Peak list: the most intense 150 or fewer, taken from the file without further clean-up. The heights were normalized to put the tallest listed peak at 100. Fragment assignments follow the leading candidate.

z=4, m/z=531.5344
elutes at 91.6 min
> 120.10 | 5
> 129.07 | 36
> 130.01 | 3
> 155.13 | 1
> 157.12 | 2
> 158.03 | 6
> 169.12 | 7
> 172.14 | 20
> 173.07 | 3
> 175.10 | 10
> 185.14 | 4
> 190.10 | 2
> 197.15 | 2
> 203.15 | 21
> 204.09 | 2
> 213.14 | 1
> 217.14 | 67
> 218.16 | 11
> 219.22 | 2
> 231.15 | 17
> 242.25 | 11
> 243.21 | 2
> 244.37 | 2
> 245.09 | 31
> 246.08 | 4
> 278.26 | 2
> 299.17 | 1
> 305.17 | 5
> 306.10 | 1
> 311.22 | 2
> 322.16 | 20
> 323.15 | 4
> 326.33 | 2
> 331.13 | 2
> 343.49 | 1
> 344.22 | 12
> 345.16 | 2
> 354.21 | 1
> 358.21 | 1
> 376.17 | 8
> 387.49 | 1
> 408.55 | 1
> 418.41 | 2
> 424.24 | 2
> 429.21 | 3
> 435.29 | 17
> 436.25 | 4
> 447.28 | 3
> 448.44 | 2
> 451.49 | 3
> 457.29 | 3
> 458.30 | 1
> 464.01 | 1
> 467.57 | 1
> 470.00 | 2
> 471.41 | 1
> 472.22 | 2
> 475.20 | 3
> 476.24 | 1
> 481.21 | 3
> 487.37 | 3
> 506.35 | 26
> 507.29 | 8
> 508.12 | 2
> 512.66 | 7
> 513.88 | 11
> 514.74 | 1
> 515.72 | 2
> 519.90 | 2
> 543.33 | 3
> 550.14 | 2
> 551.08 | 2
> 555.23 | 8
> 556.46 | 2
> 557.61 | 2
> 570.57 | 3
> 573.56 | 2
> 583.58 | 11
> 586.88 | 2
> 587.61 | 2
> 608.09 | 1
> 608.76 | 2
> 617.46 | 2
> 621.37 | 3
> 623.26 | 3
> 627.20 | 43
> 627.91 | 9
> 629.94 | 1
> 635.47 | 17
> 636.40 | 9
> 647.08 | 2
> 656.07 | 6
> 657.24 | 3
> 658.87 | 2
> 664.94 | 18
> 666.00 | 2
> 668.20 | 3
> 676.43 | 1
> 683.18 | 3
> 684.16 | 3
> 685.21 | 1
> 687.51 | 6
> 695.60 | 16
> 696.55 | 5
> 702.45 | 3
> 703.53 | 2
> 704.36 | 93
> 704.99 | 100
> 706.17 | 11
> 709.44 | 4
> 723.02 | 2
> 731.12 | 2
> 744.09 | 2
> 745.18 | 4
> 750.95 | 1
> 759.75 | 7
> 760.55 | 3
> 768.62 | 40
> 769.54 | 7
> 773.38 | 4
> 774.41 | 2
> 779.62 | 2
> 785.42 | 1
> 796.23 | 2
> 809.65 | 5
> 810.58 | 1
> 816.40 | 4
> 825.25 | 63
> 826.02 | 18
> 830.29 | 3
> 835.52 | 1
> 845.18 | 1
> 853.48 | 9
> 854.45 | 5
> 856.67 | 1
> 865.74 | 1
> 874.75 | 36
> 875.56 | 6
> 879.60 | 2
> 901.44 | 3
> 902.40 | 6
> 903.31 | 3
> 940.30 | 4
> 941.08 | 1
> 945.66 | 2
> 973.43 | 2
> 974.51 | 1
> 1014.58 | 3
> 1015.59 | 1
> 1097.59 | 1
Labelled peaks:
imm F 120.10
y1-H2O 157.12
y1 175.10
a2 217.14
b2 245.09
y2-NH3 305.17
y2 322.16
b3 376.17
y3 435.29
y3 iso1 436.25
b4 475.20
b4 iso1 476.24
y4 506.35
y4 iso1 507.29
b9++ 513.88
y15+++ 583.58
y10++ or y16+++ 627.20
y5 635.47
y5 iso1 636.40
y17+++ 664.94
y12++ 704.36
b12++ 709.44
y13++ 768.62
y14++ 825.25
y7 853.48
y7 iso1 854.45
y15++ 874.75
b16++ 901.44
Peptide candidates:
- MLMVLKPGREDFAEAIFR (99%)
Formula: C96H155N25O25S2
Mass error: +0.8 ppm
Explained intensity: 50%
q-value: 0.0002
Stretches of unproven order: P7-R9, E10-D11

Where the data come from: The study covers Rhizobium sp. Leaf68 and Sphingomonas sp. Leaf257. Proteolytic enzyme: trypsin. Which instrument and fragmentation? Orbitrap Fusion and HCD. Expect fragment mass errors of up to 0.5 m/z.